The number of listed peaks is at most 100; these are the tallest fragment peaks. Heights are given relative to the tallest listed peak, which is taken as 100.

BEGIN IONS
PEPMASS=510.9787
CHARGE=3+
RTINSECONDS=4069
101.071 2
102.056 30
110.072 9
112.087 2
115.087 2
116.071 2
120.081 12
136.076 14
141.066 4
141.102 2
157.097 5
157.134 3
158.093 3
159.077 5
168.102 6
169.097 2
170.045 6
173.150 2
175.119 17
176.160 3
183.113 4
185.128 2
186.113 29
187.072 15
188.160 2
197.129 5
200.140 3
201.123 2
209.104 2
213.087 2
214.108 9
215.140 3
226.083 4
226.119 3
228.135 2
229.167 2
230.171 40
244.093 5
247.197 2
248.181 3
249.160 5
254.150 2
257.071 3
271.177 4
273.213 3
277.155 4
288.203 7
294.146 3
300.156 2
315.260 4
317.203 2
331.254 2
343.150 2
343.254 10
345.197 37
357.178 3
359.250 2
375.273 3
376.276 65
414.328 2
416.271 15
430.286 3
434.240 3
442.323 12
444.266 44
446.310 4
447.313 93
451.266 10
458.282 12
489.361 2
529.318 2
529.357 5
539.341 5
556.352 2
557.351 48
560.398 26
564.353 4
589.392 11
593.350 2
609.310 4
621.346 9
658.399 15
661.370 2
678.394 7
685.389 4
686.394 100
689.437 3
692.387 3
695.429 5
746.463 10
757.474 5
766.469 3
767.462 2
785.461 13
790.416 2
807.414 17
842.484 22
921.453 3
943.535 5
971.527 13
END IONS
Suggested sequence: [TMT6plex]-DVLEVGELAK[TMT6plex]
Conf.: 99%
Not ruled out: none in contention
Calculated mass: 1529.9071 Da | Precursor mass error: +4.7 ppm | Explained intensity: 64% | Taxon: Mus musculus | Precursor neutral mass: 1529.914 Da
Fragment ions:
imm(E)	102.056
internal-VG	157.097
internal-LA-CO	157.134
internal-GE-CO	159.077
internal-LA	185.128
internal-GE	187.072
tag ion	230.171
internal-GEL	300.156
a1	317.203
b1	345.197
y1-NH3	359.250
y1	376.276
a2	416.271
y2-NH3	430.286
b2	444.266
y2	447.313
a3	529.357
b3-H2O	539.341
b3	557.351
y3	560.398
a4	658.399
b4	686.394
y4	689.437
y5	746.463
b5	785.461
b6	842.484
a7	943.535
b7	971.527

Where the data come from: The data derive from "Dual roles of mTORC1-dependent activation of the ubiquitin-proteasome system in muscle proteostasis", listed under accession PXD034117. Sample organism: Mus musculus. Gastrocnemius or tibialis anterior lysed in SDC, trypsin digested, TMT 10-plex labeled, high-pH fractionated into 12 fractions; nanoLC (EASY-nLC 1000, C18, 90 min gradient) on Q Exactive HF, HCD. Experimental condition: material: skeletal muscle. The protein sample was treated with trypsin for digestion. The spectra were recorded on Q Exactive HF.